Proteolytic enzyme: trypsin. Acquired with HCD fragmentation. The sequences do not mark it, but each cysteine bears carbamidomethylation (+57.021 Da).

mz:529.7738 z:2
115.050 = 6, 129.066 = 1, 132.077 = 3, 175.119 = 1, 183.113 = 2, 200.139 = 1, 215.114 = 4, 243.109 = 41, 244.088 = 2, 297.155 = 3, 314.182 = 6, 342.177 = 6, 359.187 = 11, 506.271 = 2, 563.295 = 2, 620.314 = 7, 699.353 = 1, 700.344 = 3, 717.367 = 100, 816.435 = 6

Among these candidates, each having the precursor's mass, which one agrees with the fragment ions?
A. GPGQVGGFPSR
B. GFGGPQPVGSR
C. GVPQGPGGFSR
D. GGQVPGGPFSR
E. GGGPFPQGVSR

The answer is D, GGQVPGGPFSR. A count of matched b and y ions gives 5 for A, 1 for B, 2 for C, 10 for D and 2 for E.

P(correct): 99%
Peak annotations: y7 717.367, b3 243.109, y7++ 359.187, y6 620.314, a4 314.182, b4 342.177, b2 115.050, y8 816.435, a3 215.114, y7-NH3 700.344, y5 563.295, y4 506.271, y1 175.119, y7-H2O 699.353